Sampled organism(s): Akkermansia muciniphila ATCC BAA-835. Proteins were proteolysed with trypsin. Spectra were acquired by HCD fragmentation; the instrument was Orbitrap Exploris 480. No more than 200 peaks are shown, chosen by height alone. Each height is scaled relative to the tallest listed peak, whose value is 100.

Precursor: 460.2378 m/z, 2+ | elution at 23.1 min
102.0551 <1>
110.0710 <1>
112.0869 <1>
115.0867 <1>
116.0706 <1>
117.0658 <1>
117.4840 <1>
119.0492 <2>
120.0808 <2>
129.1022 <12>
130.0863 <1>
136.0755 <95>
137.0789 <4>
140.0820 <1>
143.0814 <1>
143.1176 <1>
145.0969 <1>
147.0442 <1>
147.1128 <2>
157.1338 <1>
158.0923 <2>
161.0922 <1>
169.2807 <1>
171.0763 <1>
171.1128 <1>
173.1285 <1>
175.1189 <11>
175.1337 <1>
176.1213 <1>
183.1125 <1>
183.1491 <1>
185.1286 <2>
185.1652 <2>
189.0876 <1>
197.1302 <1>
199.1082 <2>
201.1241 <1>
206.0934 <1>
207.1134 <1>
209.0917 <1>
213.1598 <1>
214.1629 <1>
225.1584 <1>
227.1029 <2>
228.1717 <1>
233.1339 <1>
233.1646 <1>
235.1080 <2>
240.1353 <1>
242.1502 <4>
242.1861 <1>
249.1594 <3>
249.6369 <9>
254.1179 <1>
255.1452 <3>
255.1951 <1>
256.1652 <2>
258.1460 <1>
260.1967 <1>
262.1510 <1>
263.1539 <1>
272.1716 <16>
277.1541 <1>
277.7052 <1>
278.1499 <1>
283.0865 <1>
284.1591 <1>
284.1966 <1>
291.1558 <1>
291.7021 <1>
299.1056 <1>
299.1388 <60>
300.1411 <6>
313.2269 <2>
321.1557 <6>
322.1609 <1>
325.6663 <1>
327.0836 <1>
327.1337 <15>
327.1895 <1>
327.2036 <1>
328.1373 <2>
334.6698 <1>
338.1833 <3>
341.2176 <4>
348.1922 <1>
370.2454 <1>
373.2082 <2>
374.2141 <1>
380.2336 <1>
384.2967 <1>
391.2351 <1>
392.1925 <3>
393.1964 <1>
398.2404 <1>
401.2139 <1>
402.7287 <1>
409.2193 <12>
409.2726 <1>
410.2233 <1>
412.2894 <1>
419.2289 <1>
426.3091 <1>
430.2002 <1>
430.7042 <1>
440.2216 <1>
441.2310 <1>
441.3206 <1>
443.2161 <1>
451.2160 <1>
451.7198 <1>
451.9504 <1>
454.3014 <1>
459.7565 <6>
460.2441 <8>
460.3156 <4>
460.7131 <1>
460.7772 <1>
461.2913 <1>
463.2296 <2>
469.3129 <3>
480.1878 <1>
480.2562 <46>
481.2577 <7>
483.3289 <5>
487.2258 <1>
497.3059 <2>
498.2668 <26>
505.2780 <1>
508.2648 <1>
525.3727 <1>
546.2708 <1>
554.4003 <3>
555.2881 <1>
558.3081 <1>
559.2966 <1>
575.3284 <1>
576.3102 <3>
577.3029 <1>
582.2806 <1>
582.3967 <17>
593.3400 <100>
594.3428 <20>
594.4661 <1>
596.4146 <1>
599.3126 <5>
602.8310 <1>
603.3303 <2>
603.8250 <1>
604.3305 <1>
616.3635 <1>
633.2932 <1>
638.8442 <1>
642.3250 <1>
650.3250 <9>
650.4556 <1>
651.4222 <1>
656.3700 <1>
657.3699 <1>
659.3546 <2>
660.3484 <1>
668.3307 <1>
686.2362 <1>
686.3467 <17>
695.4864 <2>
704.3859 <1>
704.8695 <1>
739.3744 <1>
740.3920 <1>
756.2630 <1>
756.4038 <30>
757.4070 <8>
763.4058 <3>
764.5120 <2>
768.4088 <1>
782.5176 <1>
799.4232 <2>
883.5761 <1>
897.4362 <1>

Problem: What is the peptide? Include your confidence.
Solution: YYLAAYR
Confidence in the match: firm, 99%

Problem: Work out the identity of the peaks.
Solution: 112.0869 immonium R-NH3, 115.0867 AA-CO internal, 136.0755 immonium Y, 137.0789 immonium Y 13C, 143.0814 AA internal, 157.1338 LA-CO internal, 158.0923 y1-NH3, 175.1189 y1, 176.1213 y1 13C, 185.1286 LA internal, 207.1134 AY-CO internal, 235.1080 AY internal, 249.1594 YL-CO internal, 256.1652 LAA internal, 277.1541 YL internal, 299.1388 a2, 300.1411 a2 13C, 321.1557 y2-NH3, 322.1609 y2-NH3 13C, 327.1337 b2, 328.1373 b2 13C, 338.1833 y2, 348.1922 YLA internal, 392.1925 y3-NH3, 393.1964 y3-NH3 13C, 409.2193 y3, 410.2233 y3 13C, 419.2289 YLAA internal, 440.2216 b3, 451.7198 parent-NH3^2, 463.2296 y4-NH3, 480.2562 y4, 481.2577 y4 13C, 576.3102 y5-NH3, 593.3400 y5, 594.3428 y5 13C, 739.3744 y6-NH3, 756.4038 y6, 757.4070 y6 13C
Probably mixed in: LKGLAVISTPEPR/3 at m/z 460.95, with 242.1861 b2, 272.1716 y2, 401.2139 y3, 412.2894 b4, 483.3289 b5, 498.2668 y4, 582.3967 b6, 599.3126 y5, 686.3467 y6, 782.5176 b8